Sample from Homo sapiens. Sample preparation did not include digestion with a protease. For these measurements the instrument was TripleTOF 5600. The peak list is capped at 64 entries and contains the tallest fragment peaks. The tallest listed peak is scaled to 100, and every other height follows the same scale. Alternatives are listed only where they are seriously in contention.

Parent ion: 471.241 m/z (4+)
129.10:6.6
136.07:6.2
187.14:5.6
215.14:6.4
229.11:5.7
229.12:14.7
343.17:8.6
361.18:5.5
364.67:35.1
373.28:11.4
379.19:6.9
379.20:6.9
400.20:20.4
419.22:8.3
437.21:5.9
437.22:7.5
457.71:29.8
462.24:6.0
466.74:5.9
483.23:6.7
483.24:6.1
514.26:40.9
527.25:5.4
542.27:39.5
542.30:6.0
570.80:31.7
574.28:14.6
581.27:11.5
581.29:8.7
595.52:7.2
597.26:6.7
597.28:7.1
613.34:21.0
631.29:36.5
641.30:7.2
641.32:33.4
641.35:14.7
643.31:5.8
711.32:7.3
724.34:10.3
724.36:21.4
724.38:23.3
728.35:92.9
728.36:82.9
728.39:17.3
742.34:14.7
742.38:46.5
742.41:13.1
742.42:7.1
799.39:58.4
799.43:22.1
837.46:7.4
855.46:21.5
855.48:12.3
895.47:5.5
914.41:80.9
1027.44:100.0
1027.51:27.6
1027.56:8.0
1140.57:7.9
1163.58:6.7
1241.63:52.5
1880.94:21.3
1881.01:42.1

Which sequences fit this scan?
SKYYVTIIDAPGHRDF
Est. probability: 0.99

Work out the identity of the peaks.
728.35,y6
914.41,y8
799.39,y7
1241.63,y11
742.38,b6
514.26,y9++
542.27,b4
631.29,y5
364.67,y6++
641.32,b5
570.80,y10++
457.71,y8++
1027.51,y9
855.46,b7
724.36,b6-H2O
613.34,a5
400.20,y7++
229.12,internal ID
574.28,y4
343.17,y9+++
419.22,b7-H2O++
1140.57,y10
837.46,b7-H2O
711.32,y6-NH3
379.20,b3
215.14,internal TI
136.07,immonium Y
542.30,b9++
437.21,y3
466.74,precursor-H2O++++
361.18,b3-H2O
527.25,internal YYVT

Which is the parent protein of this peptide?
Elongation factor 1-alpha 1 (EEF1A1, P68104), residues 83 to 98; number of other genes with the same peptide: 1.

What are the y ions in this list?
y3, y4, y5, y6, y7, y8, y9, y10 and y11.

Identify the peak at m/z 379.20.
m/z 379.20 = b3; the first 3 residues (SKY), charge 1+.